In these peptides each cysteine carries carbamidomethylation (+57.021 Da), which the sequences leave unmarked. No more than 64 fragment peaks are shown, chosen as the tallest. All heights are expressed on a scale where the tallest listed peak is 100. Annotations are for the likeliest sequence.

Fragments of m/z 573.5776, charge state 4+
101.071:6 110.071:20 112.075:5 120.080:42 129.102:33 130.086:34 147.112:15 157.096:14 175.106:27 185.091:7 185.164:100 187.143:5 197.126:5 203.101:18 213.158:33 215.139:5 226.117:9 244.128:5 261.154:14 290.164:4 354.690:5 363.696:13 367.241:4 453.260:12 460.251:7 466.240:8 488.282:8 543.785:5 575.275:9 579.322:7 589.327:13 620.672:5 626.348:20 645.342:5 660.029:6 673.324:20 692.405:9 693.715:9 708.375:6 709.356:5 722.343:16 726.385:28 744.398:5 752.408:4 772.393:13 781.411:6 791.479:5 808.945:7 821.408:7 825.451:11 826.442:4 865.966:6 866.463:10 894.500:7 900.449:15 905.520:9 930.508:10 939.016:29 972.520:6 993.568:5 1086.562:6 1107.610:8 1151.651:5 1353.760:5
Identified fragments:
- 147.112: y(1) +K
- 261.154: y(2) +N
- 488.282: y(4) +NL
- 589.327: y(5) +T
- 726.385: y(6) +H
- 363.696: y(6)++
- 825.451: y(7) +V
- 972.520: y(8) +F
- 1086.562: y(9) +N
- 543.785: y(9)++
- 939.016: y(16)++
- 626.348: y(16)+++
- 660.029: y(17)+++ +T
- 693.715: y(18)+++ +T
- 213.158: b(2) +VL
- 993.568: b(9)
- 129.102: y(1)-H2O
- 130.086: y(1)-NH3
- 244.128: y(2)-NH3
- 708.375: y(6)-H2O
- 709.356: y(6)-NH3
- 354.690: y(6)-H2O++
- 930.508: y(16)-NH3++
- 185.164: a(2)
- 175.106: internal TT-CO
- 185.091: internal TT-H2O
- 187.143: internal LT-CO
- 197.126: internal LT-H2O
- 203.101: internal TT
- 215.139: internal LT
- 367.241: internal PIR
- 460.251: internal VNFV
- 466.240: internal HTNL
- 579.322: internal PIRPD
- 692.405: internal PIRPDL
- 110.071: Imm-H
- 120.080: Imm-F
Top candidate: VLTTPIRPDLVNFVHTNLNK (0.99)
Mods: none; Theoretical neutral mass: 2290.2798 Da; Mass error: +0.7 ppm; Intensity explained: 72%; Bonds covered: 12 of 19; Protein: Large ribosomal subunit protein uL4 (rpl4, Q54Z69); Position in protein: 25-44; Taxon: Dictyostelium discoideum; Specificity: one end was not made by the enzyme; Stretches of unproven order: V1-L2, P5-D9, L10-V11, N17-L18

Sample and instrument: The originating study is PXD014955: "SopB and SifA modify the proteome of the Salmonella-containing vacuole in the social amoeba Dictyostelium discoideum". The study's record names Dictyostelium discoideum and Salmonella enterica subsp. enterica serovar Typhimurium str. 14028S. Protease for the digest: trypsin. Setup: Q Exactive, HCD.